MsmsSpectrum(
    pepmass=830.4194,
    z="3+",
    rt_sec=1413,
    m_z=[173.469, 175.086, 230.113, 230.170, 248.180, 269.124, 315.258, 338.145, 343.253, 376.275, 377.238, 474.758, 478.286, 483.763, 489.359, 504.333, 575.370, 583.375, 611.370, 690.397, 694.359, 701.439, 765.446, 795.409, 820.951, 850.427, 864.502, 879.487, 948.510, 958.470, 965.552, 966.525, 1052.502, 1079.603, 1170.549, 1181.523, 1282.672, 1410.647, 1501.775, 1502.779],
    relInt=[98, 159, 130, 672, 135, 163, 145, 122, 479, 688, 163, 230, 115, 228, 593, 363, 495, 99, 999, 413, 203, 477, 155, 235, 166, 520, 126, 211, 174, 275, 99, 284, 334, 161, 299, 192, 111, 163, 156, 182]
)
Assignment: (tmt)-IPGNPGNSITQEW(ox)C(cam)DAQK(tmt) (90%)
Elemental formula: C101[13C]8H171N27[15N]2O35S | Calculated mass: 2488.2422 Da | Precursor mass error: -2.3 ppm | Matched intensity: 60% | Cleavages seen: 12 of 17
Peak labels:
230.113,int(TQ)
230.170,tag ion
269.124,int(PGN)
315.258,a1
343.253,b1
376.275,y1
504.333,y2
575.370,y3
583.375,a4
611.370,b4
690.397,y4
765.446,b6
850.427,y5
879.487,b7
948.510,b8-H2O
966.525,b8
1052.502,y6
1079.603,b9
1410.647,y9

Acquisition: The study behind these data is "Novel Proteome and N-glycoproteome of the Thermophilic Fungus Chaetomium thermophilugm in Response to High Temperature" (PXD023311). Origin (species): Thermochaetoides thermophila. Sample details: strain: CGMCC 3.17990; material: mycelium; medium: CCM medium; time: 3 days growth; temperature: 30, 50 and 55 °C mixed in one TMT set; fraction: 18. Digestion protease: trypsin. MS instrument: Q Exactive Plus | fragmentation: HCD.